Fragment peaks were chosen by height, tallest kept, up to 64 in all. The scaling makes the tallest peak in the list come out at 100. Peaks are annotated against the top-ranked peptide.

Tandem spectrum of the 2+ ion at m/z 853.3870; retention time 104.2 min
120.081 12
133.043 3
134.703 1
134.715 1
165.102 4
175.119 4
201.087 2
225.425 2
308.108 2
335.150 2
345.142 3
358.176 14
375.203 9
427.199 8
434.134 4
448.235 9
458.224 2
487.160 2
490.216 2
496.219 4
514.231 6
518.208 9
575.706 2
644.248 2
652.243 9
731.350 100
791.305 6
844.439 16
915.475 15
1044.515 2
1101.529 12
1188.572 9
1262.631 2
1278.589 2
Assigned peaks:
  175.119 y1 +R
  335.150 y2 +C[Carbamidomethyl]
  448.235 y3 +L
  731.350 y6 +PAD
  844.439 y7 +L
  915.475 y8 +A
  1044.515 y9 +E
  1101.529 y10 +G
  1188.572 y11 +S
  358.176 b3 +[Gln->pyro-Glu]-QVF
  518.208 b4 +C[Carbamidomethyl]
  791.305 b7 +SGE
  644.248 b6-H2O
  490.216 a4
  201.087 internal EA
  308.108 internal FC[Carbamidomethyl]
  345.142 internal SGEA
  434.134 internal C[Carbamidomethyl]SGE
  120.081 immonium F
  133.043 immonium C(cam)
Proposed peptide: [Gln->pyro-Glu]-QVFC[Carbamidomethyl]SGEALPADLC[Carbamidomethyl]R
Chance of being right: 0.99
PTMs: cyclisation to pyroglutamate on the N-terminus, carbamidomethylation on C4 and carbamidomethylation on C14 | Monoisotopic mass: 1704.7600 Da | Intensity explained: 81% | Bond coverage: 10 of 14 | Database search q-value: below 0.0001 | Precursor neutral mass: 1704.759 Da

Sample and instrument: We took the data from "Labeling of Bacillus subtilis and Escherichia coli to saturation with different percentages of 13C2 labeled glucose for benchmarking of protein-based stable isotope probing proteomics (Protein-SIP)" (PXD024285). Species in the dataset: Escherichia coli and Bacillus subtilis subsp. subtilis 6051-HGW. Recorded for this sample: strain: K12; material: cells; medium: M9 minimal medium with glucose; treatment: glucose-2-13C labeling; dose: 0% 13C2 glucose (natural abundance). Proteins were digested with trypsin. Setup: Q Exactive Plus, HCD.